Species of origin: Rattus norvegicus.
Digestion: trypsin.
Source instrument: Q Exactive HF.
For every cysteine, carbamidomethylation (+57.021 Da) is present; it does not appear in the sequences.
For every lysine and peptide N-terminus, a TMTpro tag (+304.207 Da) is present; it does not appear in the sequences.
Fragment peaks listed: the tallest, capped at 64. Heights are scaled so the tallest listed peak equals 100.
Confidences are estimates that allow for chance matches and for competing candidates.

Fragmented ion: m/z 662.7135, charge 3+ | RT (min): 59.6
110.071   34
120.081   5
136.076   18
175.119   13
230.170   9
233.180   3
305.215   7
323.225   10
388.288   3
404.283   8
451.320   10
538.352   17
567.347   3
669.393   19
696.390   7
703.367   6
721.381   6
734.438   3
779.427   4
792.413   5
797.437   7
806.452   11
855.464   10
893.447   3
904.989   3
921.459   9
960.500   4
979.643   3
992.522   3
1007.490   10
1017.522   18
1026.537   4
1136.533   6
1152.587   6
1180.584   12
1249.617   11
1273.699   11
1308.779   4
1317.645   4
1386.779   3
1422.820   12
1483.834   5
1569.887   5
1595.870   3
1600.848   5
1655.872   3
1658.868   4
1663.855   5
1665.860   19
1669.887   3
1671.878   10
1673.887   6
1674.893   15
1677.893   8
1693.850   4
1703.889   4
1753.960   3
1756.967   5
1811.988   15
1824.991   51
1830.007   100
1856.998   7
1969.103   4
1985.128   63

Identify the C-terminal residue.
Arginine, i.e. R.

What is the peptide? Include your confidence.
KLENTNNFLER
Confidence in the match: firm, 99%

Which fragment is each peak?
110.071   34 [none]
120.081   5 [immonium F]
136.076   18 [none]
175.119   13 [y1]
230.170   9 [none]
233.180   3 [none]
305.215   7 [tag ion]
323.225   10 [none]
388.288   3 [none]
404.283   8 [none]
451.320   10 [none]
538.352   17 [none]
567.347   3 [none]
669.393   19 [none]
696.390   7 [none]
703.367   6 [none]
721.381   6 [none]
734.438   3 [none]
779.427   4 [none]
792.413   5 [none]
797.437   7 [none]
806.452   11 [none]
855.464   10 [none]
893.447   3 [y7]
904.989   3 [none]
921.459   9 [none]
960.500   4 [none]
979.643   3 [b3]
992.522   3 [none]
1007.490   10 [y8]
1017.522   18 [none]
1026.537   4 [none]
1136.533   6 [y9]
1152.587   6 [none]
1180.584   12 [none]
1249.617   11 [y10]
1273.699   11 [none]
1308.779   4 [b6]
1317.645   4 [none]
1386.779   3 [none]
1422.820   12 [b7]
1483.834   5 [none]
1569.887   5 [b8]
1595.870   3 [none]
1600.848   5 [none]
1655.872   3 [none]
1658.868   4 [none]
1663.855   5 [none]
1665.860   19 [none]
1669.887   3 [none]
1671.878   10 [none]
1673.887   6 [none]
1674.893   15 [none]
1677.893   8 [none]
1693.850   4 [none]
1703.889   4 [none]
1753.960   3 [none]
1756.967   5 [none]
1811.988   15 [none]
1824.991   51 [none]
1830.007   100 [none]
1856.998   7 [none]
1969.103   4 [none]
1985.128   63 [none]